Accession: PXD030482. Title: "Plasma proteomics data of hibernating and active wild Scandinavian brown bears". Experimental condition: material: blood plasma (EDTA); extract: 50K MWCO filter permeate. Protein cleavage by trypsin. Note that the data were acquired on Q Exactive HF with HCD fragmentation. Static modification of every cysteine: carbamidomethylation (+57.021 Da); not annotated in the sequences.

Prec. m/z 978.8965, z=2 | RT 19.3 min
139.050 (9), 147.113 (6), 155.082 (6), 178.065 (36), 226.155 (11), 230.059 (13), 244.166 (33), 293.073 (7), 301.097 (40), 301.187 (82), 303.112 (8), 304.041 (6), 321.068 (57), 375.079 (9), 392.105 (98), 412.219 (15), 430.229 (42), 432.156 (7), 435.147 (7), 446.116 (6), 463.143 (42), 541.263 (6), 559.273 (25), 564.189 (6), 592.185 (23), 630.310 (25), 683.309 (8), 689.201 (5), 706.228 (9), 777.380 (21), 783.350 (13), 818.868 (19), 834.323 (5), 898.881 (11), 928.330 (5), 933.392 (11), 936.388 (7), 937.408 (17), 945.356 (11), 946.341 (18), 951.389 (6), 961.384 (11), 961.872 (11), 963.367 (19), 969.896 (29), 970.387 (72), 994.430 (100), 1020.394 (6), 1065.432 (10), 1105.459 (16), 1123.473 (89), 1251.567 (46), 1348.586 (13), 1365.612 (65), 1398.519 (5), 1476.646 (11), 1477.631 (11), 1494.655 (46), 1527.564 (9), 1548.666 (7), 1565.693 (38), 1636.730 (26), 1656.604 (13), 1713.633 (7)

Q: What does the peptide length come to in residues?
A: A total of 17 residues.

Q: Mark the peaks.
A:
y9: 994.430
b3: 392.105
y10: 1123.473
y3: 301.187
precursor-NH3++: 970.387
y12: 1365.612
b2: 321.068
y13: 1494.655
y11: 1251.567
b4: 463.143
y4: 430.229
y14: 1565.693
y2: 244.166
precursor-H2O++: 969.896
y15: 1636.730
y6: 630.310
y5: 559.273
b5: 592.185
y7: 777.380
y15++: 818.868
b8: 963.367
b8-NH3: 946.341
y8: 937.408
y10-H2O: 1105.459
y4-H2O: 412.219
y14++: 783.350
y12-NH3: 1348.586
b14: 1656.604
y2-H2O: 226.155
y16++: 898.881
b8-H2O: 945.356
y13-NH3: 1477.631
y13-H2O: 1476.646
b13: 1527.564
b6: 706.228
internal CAA: 303.112
y12++: 683.309
b15: 1713.633
a2: 293.073
a4: 435.147
internal CAAE: 432.156
y14-NH3: 1548.666
y1: 147.113
y5-H2O: 541.263
internal GP: 155.082
b9: 1020.394
a5: 564.189
b7: 834.323
b6-NH3: 689.201
b12: 1398.519

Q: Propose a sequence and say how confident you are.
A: CCAAENKEGCFAEEGPK
Match confidence: confident

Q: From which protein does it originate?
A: Albumin (ALB, A0A384C9B0, Ursus maritimus), residues 582 to 598; number of other genes with the same peptide: 1.